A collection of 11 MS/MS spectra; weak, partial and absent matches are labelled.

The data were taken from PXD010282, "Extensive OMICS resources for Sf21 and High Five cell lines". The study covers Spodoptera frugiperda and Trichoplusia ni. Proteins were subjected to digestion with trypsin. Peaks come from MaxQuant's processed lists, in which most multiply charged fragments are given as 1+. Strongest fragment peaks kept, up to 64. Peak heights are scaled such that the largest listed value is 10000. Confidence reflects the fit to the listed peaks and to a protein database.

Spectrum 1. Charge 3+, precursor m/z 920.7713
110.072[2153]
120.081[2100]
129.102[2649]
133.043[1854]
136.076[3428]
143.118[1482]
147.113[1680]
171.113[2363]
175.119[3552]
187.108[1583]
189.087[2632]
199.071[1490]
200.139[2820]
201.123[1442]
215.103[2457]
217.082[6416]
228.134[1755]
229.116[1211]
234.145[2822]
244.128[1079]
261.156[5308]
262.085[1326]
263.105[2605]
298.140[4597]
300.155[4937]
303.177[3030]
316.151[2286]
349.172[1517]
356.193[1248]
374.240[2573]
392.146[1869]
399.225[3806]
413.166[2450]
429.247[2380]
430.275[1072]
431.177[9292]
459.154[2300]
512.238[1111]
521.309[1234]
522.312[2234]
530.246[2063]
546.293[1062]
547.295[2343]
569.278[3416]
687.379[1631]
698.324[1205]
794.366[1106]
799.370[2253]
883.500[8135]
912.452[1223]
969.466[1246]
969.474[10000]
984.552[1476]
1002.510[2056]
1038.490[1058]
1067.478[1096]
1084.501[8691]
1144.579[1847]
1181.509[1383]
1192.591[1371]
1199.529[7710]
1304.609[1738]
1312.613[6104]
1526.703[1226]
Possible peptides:
1. NLQVVHQNC[+57.0215]VYTC[+57.0215]C[+57.0215]TPVQEAIAR [90%]
Observed mass: 2759.292 Da
Interpreted peaks: 110.072 is imm H | 133.043 is imm C(cam) | 136.076 is imm Y | 175.119 is y1+ | 200.139 is a2+ | 228.134 is b2+ | 356.193 is b3+ | 430.275 is y4+ | 687.379 is y6+ | 883.500 is y8+ | 984.552 is y9+ | 1144.579 is y10+ | 1192.591 is b10+ | 1304.609 is y11+

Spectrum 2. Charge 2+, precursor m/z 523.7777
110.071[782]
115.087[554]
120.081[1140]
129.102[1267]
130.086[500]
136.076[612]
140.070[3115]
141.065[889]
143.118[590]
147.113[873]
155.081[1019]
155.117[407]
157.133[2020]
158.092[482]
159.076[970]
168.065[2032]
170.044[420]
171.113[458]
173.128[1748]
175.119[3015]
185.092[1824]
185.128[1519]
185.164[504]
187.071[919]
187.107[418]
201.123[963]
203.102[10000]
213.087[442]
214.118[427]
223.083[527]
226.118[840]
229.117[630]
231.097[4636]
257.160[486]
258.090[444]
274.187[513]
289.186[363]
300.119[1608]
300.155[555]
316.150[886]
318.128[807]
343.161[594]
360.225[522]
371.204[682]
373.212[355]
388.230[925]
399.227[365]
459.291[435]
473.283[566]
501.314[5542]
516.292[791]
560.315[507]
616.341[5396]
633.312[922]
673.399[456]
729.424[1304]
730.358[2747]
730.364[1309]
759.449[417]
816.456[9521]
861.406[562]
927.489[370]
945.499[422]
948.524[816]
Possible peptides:
1. TESIDLNVR [99%]
Observed mass: 1045.541 Da
Interpreted peaks: 158.092 is y1-NH3+ | 173.128 is SI-CO internal | 175.119 is y1+ | 201.123 is SI internal | 203.102 is a2+ | 213.087 is b2-H2O+ | 214.118 is NV internal | 229.117 is ID internal | 231.097 is b2+ | 257.160 is y2-NH3+ | 274.187 is y2+ | 300.119 is b3-H2O+ | 316.150 is SID internal | 318.128 is b3+ | 343.161 is DLN internal | 371.204 is y3-NH3+ | 388.230 is y3+ | 501.314 is y4+ | 616.341 is y5+ | 729.424 is y6+ | 816.456 is y7+ | 927.489 is y8-H2O+ | 945.499 is y8+

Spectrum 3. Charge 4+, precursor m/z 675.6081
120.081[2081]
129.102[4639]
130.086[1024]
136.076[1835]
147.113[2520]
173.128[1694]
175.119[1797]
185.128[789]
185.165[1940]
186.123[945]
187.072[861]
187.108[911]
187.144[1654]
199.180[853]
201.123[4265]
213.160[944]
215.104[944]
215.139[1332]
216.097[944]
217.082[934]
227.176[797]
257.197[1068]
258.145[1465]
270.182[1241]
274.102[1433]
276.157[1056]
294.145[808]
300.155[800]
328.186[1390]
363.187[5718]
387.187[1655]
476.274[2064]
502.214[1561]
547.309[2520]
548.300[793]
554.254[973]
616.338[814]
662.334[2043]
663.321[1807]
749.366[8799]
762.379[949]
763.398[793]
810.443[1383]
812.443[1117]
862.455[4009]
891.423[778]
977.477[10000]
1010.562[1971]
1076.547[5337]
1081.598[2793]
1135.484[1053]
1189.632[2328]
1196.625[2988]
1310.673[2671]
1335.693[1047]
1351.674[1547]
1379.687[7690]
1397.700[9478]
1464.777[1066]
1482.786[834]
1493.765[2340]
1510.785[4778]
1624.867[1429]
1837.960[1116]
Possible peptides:
1. KKPNENVSLADNSLLVDISDALSEK [99%]
Species: Spodoptera frugiperda
Observed mass: 2698.403 Da
Interpreted peaks: 129.102 is b2++ | 130.086 is y1-NH3+ | 147.113 is y1+ | 173.128 is SL-CO internal | 185.128 is LA internal | 185.165 is LV-CO internal | 187.072 is AD internal | 187.108 is VS internal | 199.180 is LL-CO internal | 201.123 is SL internal | 213.160 is LV internal | 215.104 is VD internal | 217.082 is SE internal | 227.176 is LL internal | 257.197 is b2+ | 258.145 is y2-H2O+ | 274.102 is SDA internal | 276.157 is y2+ | 300.155 is LAD internal | 328.186 is LVD internal | 363.187 is y3+ | 387.187 is SLAD internal | 476.274 is y4+ | 547.309 is y5+ | 554.254 is PNENV internal | 662.334 is y6+ | 749.366 is y7+ | 810.443 is b7+ | 812.443 is b15++ | 862.455 is y8+ | 977.477 is y9+ | 1010.562 is b9+ | 1076.547 is y10+ | 1081.598 is b10+ | 1189.632 is y11+ | 1196.625 is b11+ | 1310.673 is b12+ | 1379.687 is b13-H2O+ | 1397.700 is b13+ | 1482.786 is a14+ | 1493.765 is b14-NH3+ | 1510.785 is b14+ | 1837.960 is b17+

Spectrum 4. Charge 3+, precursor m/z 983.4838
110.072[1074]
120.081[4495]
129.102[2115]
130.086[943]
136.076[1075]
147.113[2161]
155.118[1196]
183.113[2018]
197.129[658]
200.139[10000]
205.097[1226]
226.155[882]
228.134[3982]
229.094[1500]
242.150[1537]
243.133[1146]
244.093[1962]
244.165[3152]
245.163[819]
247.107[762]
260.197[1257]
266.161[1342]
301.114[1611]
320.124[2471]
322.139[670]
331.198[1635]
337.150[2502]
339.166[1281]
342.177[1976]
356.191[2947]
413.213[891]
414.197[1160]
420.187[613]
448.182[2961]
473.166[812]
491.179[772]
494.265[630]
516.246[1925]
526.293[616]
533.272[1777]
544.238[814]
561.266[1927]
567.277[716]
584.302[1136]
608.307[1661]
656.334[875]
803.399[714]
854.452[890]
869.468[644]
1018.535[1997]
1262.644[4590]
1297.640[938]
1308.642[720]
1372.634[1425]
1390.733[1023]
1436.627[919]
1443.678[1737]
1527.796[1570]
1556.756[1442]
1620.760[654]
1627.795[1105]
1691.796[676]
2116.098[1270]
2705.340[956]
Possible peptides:
1. FGDQILEINNIALAGM[+15.9949]TM[+15.9949]DQC[+57.0215]HAILK [45%]
2. FGDQILEINNIALAGM[+15.9949]TM[+15.9949]DQC[+57.0215]HALLK [45%]
Mass alone cannot separate the I and L versions.
Observed mass: 2947.430 Da
Interpreted peaks, taking the likeliest candidate: 110.072 is imm H | 120.081 is imm F | 129.102 is y1-H2O+ | 130.086 is y1-NH3+ | 147.113 is y1+ | 205.097 is b2+ | 242.150 is LAG internal | 260.197 is y2+ | 301.114 is GDQ internal | 320.124 is b3+ | 342.177 is INN internal | 413.213 is NNIA internal | 414.197 is GDQI internal | 420.187 is a4+ | 448.182 is b4+ | 533.272 is a5+ | 544.238 is b5-NH3+ | 561.266 is b5+ | 656.334 is b6-H2O+ | 803.399 is b7+ | 869.468 is y7+ | 1372.634 is y12-CH4SO+ | 1436.627 is y12+ | 1443.678 is y13-CH4SO+ | 1556.756 is y14-CH4SO+ | 1620.760 is y14+ | 1627.795 is y15-CH4SO+ | 1691.796 is y15+

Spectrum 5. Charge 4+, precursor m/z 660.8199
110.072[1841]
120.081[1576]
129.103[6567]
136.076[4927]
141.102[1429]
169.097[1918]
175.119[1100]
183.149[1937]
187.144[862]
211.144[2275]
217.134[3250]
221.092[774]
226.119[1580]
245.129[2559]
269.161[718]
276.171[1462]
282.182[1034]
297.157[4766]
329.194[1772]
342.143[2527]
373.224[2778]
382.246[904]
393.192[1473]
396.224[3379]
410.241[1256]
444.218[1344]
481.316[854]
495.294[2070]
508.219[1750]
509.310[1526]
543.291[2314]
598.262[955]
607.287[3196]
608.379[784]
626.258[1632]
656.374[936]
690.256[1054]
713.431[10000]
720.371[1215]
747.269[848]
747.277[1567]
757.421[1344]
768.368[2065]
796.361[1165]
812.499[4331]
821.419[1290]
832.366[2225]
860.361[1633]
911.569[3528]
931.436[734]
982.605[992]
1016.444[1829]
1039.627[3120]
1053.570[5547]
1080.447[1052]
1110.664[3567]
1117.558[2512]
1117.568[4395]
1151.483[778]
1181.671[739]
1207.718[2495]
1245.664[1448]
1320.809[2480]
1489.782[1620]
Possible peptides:
1. M[+15.9949]EEFHGLYGAPFKPAQTLVDM[+15.9949]AR [99%]
Observed mass: 2639.250 Da
Interpreted peaks: 110.072 is imm H | 120.081 is imm F | 136.076 is imm Y | 175.119 is y1+ | 226.119 is GAP internal | 297.157 is PAQ internal | 329.194 is y3-CH4SO+ | 373.224 is PFK internal | 393.192 is y3+ | 444.218 is y4-CH4SO+ | 508.219 is y4+ | 543.291 is y5-CH4SO+ | 607.287 is y5+ | 626.258 is b5-CH4SO+ | 656.374 is y6-CH4SO+ | 690.256 is b5+ | 720.371 is y6+ | 747.277 is b6+ | 757.421 is y7-CH4SO+ | 796.361 is b7-CH4SO+ | 821.419 is y7+ | 832.366 is a7+ | 860.361 is b7+ | 1016.444 is b9-CH4SO+ | 1053.570 is y10-CH4SO+ | 1080.447 is b9+ | 1117.568 is y10+ | 1151.483 is b10+ | 1181.671 is y11-CH4SO+ | 1245.664 is y11+ | 1489.782 is y13+

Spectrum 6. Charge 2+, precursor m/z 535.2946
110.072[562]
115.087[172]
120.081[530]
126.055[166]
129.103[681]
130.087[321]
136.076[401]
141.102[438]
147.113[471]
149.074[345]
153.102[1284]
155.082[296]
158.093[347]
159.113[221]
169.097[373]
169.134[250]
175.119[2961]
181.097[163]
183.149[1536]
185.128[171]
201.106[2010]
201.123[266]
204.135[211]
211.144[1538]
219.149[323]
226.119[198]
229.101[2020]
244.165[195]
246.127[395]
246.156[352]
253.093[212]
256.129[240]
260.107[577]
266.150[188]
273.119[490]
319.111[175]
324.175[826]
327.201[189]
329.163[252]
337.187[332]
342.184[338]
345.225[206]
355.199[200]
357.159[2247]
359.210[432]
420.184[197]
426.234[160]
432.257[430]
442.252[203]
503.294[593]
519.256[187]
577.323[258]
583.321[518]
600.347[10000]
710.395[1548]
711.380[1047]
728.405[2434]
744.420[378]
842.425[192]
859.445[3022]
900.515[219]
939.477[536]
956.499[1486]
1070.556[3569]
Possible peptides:
1. LPMQPASVAR [99%]
Observed mass: 1068.575 Da
Interpreted peaks: 141.102 is PA-CO internal | 158.093 is y1-NH3+ | 169.097 is PA internal | 175.119 is y1+ | 183.149 is a2+ | 201.106 is PM-CO internal | 211.144 is b2+ | 226.119 is QP internal | 229.101 is PM internal | 246.156 is y2+ | 256.129 is PAS internal | 260.107 is MQ internal | 324.175 is b3-H2O+ | 342.184 is b3+ | 345.225 is y3+ | 355.199 is PASV internal | 357.159 is PMQ internal | 426.234 is PASVA internal | 432.257 is y4+ | 503.294 is y5+ | 583.321 is y6-NH3+ | 600.347 is y6+ | 710.395 is y7-H2O+ | 711.380 is y7-NH3+ | 728.405 is y7+ | 842.425 is y8-NH3+ | 859.445 is y8+ | 939.477 is y9-NH3+ | 956.499 is y9+

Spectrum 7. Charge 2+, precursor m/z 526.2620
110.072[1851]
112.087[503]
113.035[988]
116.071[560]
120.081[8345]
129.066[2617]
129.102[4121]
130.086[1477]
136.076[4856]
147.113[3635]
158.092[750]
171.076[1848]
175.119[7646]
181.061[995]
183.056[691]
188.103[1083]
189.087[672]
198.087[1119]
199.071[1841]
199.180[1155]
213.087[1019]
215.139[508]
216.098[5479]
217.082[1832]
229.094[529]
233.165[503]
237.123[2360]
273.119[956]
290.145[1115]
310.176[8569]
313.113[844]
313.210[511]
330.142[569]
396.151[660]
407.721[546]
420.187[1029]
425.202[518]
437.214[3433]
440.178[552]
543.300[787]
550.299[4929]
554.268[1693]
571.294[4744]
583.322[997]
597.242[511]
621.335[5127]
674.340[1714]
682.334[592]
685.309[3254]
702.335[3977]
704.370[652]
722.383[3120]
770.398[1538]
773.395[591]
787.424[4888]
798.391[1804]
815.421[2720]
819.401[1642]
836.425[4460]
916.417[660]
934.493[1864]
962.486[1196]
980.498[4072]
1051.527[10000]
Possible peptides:
1. TNNTALFDR [99%]
Observed mass: 1050.509 Da
Interpreted peaks: 112.087 is imm R-NH3 | 120.081 is imm F | 158.092 is y1-NH3+ | 175.119 is y1+ | 188.103 is a2+ | 198.087 is b2-H2O+ | 199.071 is b2-NH3+ | 216.098 is b2+ | 273.119 is y2-NH3+ | 290.145 is y2+ | 313.113 is b3-NH3+ | 330.142 is b3+ | 420.187 is y3-NH3+ | 437.214 is y3+ | 550.299 is y4+ | 621.335 is y5+ | 704.370 is y6-H2O+ | 722.383 is y6+ | 819.401 is y7-NH3+ | 836.425 is y7+

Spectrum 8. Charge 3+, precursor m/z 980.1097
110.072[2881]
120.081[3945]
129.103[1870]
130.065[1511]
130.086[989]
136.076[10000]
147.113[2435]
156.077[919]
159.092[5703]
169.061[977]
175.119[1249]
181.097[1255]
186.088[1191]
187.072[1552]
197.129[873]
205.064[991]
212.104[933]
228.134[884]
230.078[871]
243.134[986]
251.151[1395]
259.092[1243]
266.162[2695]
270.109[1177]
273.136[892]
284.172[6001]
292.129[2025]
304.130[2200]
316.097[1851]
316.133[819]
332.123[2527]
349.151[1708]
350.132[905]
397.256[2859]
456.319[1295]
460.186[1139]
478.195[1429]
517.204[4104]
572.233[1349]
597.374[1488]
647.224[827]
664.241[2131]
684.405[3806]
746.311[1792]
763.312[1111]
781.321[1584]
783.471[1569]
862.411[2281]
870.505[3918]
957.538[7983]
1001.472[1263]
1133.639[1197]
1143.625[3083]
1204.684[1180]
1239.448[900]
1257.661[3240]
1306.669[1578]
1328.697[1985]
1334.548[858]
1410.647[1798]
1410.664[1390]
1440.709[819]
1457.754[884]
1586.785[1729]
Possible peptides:
1. EGYQGM[+15.9949]VDGGDNIEEANWSSVSSIIHK [99%]
Observed mass: 2937.307 Da
Interpreted peaks: 110.072 is imm H | 129.103 is y1-H2O+ | 130.086 is y1-NH3+ | 136.076 is imm Y | 147.113 is y1+ | 159.092 is imm W | 169.061 is b2-H2O+ | 186.088 is QG internal | 187.072 is b2+ | 205.064 is GM[+15.9949] internal | 228.134 is NI internal | 230.078 is DN internal | 243.134 is IE internal | 251.151 is IH internal | 259.092 is EE internal | 266.162 is y2-H2O+ | 284.172 is y2+ | 292.129 is YQ internal | 304.130 is GM[+15.9949]V internal | 332.123 is b3-H2O+ | 349.151 is GYQ internal | 350.132 is b3+ | 397.256 is y3+ | 460.186 is b4-H2O+ | 478.195 is b4+ | 517.204 is b5-H2O+ | 597.374 is y5+ | 664.241 is b6-H2O+ | 684.405 is y6+ | 763.312 is b7-H2O+ | 781.321 is b7+ | 783.471 is y7+ | 870.505 is y8+ | 957.538 is y9+ | 1143.625 is y10+ | 1257.661 is y11+ | 1328.697 is y12+ | 1440.709 is y13-NH3+ | 1457.754 is y13+ | 1586.785 is y14+

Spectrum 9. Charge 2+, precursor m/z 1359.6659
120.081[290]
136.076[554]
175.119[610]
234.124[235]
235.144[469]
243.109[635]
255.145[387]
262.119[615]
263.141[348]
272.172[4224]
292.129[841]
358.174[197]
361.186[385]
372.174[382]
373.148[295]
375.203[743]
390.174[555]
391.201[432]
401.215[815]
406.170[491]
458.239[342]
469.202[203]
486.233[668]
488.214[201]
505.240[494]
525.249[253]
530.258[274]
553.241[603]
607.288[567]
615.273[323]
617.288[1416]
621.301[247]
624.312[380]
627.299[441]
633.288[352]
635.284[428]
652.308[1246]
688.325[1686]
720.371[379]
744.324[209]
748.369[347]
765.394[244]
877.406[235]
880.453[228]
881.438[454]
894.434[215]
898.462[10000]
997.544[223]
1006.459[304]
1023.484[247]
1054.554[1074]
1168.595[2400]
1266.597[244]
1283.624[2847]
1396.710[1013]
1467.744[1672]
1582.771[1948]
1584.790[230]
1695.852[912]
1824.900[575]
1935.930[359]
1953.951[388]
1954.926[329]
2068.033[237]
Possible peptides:
1. VYQNFIEEIDAIDNGVPIASEEPR [99%]
Observed mass: 2717.317 Da
Interpreted peaks: 120.081 is imm F | 136.076 is imm Y | 175.119 is y1+ | 234.124 is NF-CO internal | 235.144 is a2+ | 243.109 is QN internal | 255.145 is y2-NH3+ | 262.119 is NF internal | 263.141 is b2+ | 272.172 is y2+ | 292.129 is YQ internal | 372.174 is IEE internal | 375.203 is NFI internal | 390.174 is QNF internal | 391.201 is b3+ | 401.215 is y3+ | 406.170 is YQN internal | 488.214 is b4-NH3+ | 505.240 is b4+ | 530.258 is y4+ | 553.241 is YQNF internal | 617.288 is y5+ | 624.312 is a5+ | 627.299 is PIASEE internal | 635.284 is b5-NH3+ | 652.308 is b5+ | 688.325 is y6+ | 748.369 is b6-NH3+ | 765.394 is b6+ | 877.406 is b7-NH3+ | 880.453 is y8-H2O+ | 881.438 is y8-NH3+ | 894.434 is b7+ | 898.462 is y8+ | 997.544 is y9+ | 1006.459 is b8-NH3+ | 1023.484 is b8+ | 1054.554 is y10+ | 1168.595 is y11+ | 1266.597 is y12-NH3+ | 1283.624 is y12+ | 1396.710 is y13+ | 1467.744 is y14+ | 1582.771 is y15+ | 1695.852 is y16+ | 1824.900 is y17+ | 1935.930 is y18-H2O+ | 1953.951 is y18+

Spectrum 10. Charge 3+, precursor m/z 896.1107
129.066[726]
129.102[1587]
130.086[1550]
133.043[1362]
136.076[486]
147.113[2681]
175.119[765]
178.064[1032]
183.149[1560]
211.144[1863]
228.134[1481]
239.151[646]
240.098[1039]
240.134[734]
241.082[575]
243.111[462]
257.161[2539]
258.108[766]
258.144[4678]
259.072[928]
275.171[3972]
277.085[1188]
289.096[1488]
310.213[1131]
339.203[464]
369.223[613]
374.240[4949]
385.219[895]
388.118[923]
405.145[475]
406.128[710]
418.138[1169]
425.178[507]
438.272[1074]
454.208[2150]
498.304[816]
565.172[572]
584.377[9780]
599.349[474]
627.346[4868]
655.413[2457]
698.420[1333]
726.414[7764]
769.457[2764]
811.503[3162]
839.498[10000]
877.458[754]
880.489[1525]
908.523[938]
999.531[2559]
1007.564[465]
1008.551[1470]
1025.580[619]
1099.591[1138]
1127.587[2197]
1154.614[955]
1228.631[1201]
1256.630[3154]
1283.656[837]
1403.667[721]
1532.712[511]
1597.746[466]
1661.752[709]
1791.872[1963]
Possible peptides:
1. LRDIEVIC[+57.0215]QEM[+15.9949]EEQQNAPIVQK [99%]
Observed mass: 2685.310 Da
Interpreted peaks: 129.102 is y1-H2O+ | 130.086 is y1-NH3+ | 133.043 is imm C(cam) | 147.113 is y1+ | 183.149 is PI-CO internal | 211.144 is PI internal | 228.134 is VQ internal | 240.098 is QE-H2O internal | 243.111 is QN internal | 257.161 is y2-H2O+ | 258.108 is QE internal | 258.144 is y2-NH3+ | 275.171 is y2+ | 277.085 is EM[+15.9949] internal | 289.096 is C[+57.0215]Q internal | 310.213 is PIV internal | 374.240 is y3+ | 385.219 is b3+ | 388.118 is EM[+15.9949]E-H2O internal | 405.145 is QEM[+15.9949] internal | 406.128 is EM[+15.9949]E internal | 418.138 is C[+57.0215]QE internal | 438.272 is PIVQ internal | 498.304 is b4+ | 565.172 is C[+57.0215]QEM[+15.9949] internal | 584.377 is y5+ | 599.349 is a5+ | 627.346 is b5+ | 655.413 is y6+ | 698.420 is a6+ | 726.414 is b6+ | 769.457 is y7+ | 811.503 is a7+ | 839.498 is b7+ | 880.489 is y8-NH3+ | 999.531 is b8+ | 1008.551 is y9-NH3+ | 1025.580 is y9+ | 1099.591 is a9+ | 1127.587 is b9+ | 1154.614 is y10+ | 1228.631 is a10+ | 1256.630 is b10+ | 1283.656 is y11+ | 1403.667 is b11+ | 1532.712 is b12+ | 1597.746 is b13-CH4SO+ | 1661.752 is b13+

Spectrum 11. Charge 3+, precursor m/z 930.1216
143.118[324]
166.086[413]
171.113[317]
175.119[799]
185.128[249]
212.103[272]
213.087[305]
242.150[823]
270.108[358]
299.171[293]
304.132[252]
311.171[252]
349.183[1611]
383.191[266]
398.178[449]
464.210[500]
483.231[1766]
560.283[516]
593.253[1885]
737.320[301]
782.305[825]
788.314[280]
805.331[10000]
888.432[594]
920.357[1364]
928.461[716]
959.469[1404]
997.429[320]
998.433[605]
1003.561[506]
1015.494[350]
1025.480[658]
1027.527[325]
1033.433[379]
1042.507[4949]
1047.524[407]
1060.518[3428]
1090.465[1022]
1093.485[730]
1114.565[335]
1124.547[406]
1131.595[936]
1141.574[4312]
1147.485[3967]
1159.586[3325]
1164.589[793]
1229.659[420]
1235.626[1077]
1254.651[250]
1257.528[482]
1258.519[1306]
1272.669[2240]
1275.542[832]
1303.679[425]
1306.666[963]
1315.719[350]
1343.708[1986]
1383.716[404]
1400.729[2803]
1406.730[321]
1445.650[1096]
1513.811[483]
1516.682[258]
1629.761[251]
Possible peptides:
1. NPDRPPPNATVLAGLQGGLDPDEDSSR [99%]
Observed mass: 2787.343 Da
Interpreted peaks: 143.118 is GL-CO internal | 171.113 is GL internal | 175.119 is y1+ | 185.128 is LA internal | 212.103 is b2+ | 213.087 is PD internal | 242.150 is LQ internal | 299.171 is GLQ internal | 349.183 is y3+ | 383.191 is GLDP internal | 464.210 is y4+ | 483.231 is b4+ | 593.253 is y5+ | 805.331 is y7+ | 888.432 is b8+ | 920.357 is y8+ | 959.469 is b9+ | 1042.507 is b10-H2O+ | 1060.518 is b10+ | 1090.465 is y10+ | 1131.595 is a11+ | 1141.574 is b11-H2O+ | 1147.485 is y11+ | 1159.586 is b11+ | 1254.651 is b12-H2O+ | 1257.528 is y12-H2O+ | 1258.519 is y12-NH3+ | 1272.669 is b12+ | 1275.542 is y12+ | 1315.719 is a13+ | 1343.708 is b13+ | 1400.729 is b14+ | 1445.650 is y14+ | 1513.811 is b15+ | 1516.682 is y15+ | 1629.761 is y16+